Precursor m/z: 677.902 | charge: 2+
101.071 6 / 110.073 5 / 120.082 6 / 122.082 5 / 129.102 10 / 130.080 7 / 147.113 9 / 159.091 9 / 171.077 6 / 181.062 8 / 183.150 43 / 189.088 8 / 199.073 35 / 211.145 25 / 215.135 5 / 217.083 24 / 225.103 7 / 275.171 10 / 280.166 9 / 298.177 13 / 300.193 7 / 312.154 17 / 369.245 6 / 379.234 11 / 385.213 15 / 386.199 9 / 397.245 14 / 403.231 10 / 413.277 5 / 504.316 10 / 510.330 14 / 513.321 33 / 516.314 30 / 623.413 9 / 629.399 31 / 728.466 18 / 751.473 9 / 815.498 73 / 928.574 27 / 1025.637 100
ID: ESIPLSVILQQK
Match probability: 0.99
Mods: none
Monoisotopic mass: 1353.7868 Da
Share of listed intensity explained: 81%
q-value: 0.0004
Measured neutral mass: 1353.789 Da
Order not shown by the fragments: E1-S2, P4-L5
Fragment annotation:
147.113,y1
275.171,y2
403.231,y3
516.314,y4
629.399,y5
728.466,y6
815.498,y7
1025.637,y9
513.321,y9^2+
217.083,b2
129.102,y1-H2O
504.316,y9-H2O^2+
199.073,b2-H2O
312.154,b3-H2O
189.088,a2
183.150,internal IP-CO
211.145,internal IP
280.166,internal SIP-H2O
298.177,internal SIP
300.193,internal LSV
397.245,internal PLSV
413.277,internal LSVI
510.330,internal PLSVI
623.413,internal PLSVIL
101.071,imm Q

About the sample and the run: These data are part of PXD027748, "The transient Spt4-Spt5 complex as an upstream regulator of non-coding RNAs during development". Organism: Paramecium tetraurelia. Anti-FLAG M2 agarose immunoprecipitation from whole-cell lysates, glycine or 3xFLAG peptide elution; TCEP reduction, MMTS blocking, trypsin digestion; nanoACQUITY RP-18 nano-LC, 160 min ACN gradient, Q Exactive data-dependent MS/MS. Sample conditions: material: whole-cell extract; time: beginning of sexual cycle (meiosis); medium: WGP medium, then starved; extract: anti-FLAG immunoprecipitate. The digest was prepared with trypsin. Spectra from Q Exactive.